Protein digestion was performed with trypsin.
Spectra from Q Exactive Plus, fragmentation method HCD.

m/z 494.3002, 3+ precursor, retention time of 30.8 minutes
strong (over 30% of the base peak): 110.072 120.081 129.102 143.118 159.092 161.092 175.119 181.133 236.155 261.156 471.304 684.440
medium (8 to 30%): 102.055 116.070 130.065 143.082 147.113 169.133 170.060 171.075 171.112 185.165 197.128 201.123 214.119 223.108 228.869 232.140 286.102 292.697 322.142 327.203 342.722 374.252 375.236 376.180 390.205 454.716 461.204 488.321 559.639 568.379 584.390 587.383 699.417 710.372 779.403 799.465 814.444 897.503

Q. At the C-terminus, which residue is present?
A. R = arginine.

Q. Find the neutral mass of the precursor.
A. Neutral mass: 1479.879 Da; formula: (m/z − 1.00728) × 3.

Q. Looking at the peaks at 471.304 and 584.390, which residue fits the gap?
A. Difference 113.086, in line with leucine or isoleucine (L/I) (residue mass 113.084).

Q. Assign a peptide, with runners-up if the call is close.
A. KLNVLVDDLPAKR
Confidence in the match: 99%
Could also be: none in contention

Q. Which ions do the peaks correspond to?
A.
- 175.119: y1+
- 236.155: y4++
- 292.697: y5++
- 327.203: int LNV
- 374.252: y3+
- 471.304: y4+
- 568.379: b5+
- 584.390: y5+
- 699.417: y6+
- 814.444: y7+
- 897.503: b8+